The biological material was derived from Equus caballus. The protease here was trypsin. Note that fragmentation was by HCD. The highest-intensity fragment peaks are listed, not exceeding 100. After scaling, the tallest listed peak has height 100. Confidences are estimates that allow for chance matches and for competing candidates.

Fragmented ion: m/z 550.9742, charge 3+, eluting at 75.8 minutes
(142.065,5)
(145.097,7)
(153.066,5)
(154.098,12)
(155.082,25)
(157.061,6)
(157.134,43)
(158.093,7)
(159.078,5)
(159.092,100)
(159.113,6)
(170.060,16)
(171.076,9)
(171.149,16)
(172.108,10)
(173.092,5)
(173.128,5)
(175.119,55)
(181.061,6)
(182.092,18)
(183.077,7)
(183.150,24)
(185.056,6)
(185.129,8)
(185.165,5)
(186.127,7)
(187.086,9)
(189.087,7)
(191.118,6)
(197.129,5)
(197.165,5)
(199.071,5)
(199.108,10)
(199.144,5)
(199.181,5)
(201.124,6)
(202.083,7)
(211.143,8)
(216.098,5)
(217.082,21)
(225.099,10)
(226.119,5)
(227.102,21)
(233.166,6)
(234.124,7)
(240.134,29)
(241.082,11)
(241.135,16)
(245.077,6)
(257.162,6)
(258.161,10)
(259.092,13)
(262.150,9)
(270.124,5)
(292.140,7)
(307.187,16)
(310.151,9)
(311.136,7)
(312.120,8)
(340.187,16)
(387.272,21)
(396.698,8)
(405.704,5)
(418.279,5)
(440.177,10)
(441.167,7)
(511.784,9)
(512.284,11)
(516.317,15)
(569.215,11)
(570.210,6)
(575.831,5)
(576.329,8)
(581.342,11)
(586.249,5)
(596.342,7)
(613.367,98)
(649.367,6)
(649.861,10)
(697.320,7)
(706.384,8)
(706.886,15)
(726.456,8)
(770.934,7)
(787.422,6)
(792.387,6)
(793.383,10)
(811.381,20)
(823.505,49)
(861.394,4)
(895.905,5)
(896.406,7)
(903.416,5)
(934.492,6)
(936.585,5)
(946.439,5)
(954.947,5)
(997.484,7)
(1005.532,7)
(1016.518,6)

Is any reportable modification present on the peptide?
No, nothing to report.

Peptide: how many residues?
14 residues long.

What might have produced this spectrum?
{"QAEEEKLPLPELVR": 0.99}

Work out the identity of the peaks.
y1 at 175.119, y3 at 387.272, y4 at 516.317, y5 at 613.367, y5^2 at 307.187, y6 at 726.456, y7 at 823.505, y8 at 936.585, y1-17 at 158.093, y2-17 at 257.162, y5-17 at 596.342, b2-18 at 182.092, b2-17 at 183.077, b3-18 at 311.136, b3-17 at 312.120, b4-18 at 440.177, b4-17 at 441.167, b5-18 at 569.215, b5-17 at 570.210, b6-18 at 697.320, b7-17 at 811.381, b7-18^2 at 405.704, a2 at 172.108, internal-LPE at 340.187

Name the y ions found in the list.
y1, y3, y4, y5, y6, y7 and y8.

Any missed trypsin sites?
Uncut after K6; total 1.

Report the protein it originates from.
Ubiquitin carboxyl-terminal hydrolase (USP5, A0A9L0TL35), residues 544 to 557.

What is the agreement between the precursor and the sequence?
The calculated m/z comes out at 550.9736, for an error of +1.2 ppm.